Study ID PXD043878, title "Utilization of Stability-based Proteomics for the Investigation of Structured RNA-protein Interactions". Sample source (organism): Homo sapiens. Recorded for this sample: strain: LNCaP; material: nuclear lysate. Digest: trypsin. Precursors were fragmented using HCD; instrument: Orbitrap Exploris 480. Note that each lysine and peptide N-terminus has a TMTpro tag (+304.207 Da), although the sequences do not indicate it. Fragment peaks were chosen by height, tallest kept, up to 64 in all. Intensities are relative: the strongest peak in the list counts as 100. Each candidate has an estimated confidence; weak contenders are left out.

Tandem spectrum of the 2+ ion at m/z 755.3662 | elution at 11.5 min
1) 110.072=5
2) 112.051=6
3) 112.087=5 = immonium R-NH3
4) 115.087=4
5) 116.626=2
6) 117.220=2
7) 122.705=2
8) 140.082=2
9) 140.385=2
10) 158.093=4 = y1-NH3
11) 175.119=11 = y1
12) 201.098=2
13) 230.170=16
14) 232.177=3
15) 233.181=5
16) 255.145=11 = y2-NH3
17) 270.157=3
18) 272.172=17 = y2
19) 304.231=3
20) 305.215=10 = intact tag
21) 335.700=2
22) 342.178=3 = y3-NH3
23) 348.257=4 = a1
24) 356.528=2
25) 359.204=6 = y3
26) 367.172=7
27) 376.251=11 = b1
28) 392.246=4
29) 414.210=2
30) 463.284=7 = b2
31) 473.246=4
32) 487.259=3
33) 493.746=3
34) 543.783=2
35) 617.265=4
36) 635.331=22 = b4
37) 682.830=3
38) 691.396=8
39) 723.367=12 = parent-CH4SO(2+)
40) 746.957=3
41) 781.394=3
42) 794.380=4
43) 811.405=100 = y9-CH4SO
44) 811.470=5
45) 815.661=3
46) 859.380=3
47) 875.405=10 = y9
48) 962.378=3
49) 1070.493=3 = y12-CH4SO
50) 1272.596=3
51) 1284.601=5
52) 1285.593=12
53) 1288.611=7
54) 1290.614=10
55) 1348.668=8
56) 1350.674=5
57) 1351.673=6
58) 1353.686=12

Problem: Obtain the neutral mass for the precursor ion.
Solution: Take the m/z, subtract 1.00728, multiply what remains by 2, and you get 1508.718 Da.

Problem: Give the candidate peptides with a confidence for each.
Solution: ASGDPGASGM[Oxidation]SPR 98%